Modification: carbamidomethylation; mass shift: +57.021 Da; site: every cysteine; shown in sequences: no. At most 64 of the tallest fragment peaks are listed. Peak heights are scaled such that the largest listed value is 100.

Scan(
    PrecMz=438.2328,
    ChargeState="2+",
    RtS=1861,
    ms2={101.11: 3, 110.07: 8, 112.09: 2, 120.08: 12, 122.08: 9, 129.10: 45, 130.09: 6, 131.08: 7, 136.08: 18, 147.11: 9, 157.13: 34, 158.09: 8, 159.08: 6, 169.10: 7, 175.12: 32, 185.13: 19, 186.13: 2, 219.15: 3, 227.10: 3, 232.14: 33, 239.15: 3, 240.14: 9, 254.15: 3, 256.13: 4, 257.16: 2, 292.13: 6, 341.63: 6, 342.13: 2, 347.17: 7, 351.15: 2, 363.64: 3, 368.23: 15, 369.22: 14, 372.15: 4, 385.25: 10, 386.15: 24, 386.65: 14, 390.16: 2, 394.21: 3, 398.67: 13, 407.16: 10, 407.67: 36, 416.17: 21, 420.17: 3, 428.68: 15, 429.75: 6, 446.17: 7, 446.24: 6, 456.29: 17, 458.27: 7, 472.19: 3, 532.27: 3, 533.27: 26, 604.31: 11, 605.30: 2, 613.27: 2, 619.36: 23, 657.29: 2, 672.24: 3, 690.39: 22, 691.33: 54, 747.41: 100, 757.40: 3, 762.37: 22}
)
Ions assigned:
112.09  immonium R-NH3
157.13  a2
158.09  y1-NH3
175.12  y1
185.13  b2
232.14  y2
254.15  b3-H2O
347.17  y3
446.24  y4
533.27  y5
604.31  y6
691.33  y7
762.37  y8
ID: LASASVDGR (high)
Mods: none
Calculated monoisotopic mass: 874.4508 Da
Precursor mass error: +0.2 ppm
Cleavages seen: 8 of 8
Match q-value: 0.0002
Order not fixed by the main ion series: none
Probably co-isolated: KGAYAPLR, charge 2, m/z 438.26; its peaks: b2 186.13, b3 257.16, y3 385.25, y4 456.29, y5 619.36, y6 690.39, y7 747.41

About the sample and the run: Proteins were proteolysed with trypsin. Instrument for these spectra: Q Exactive.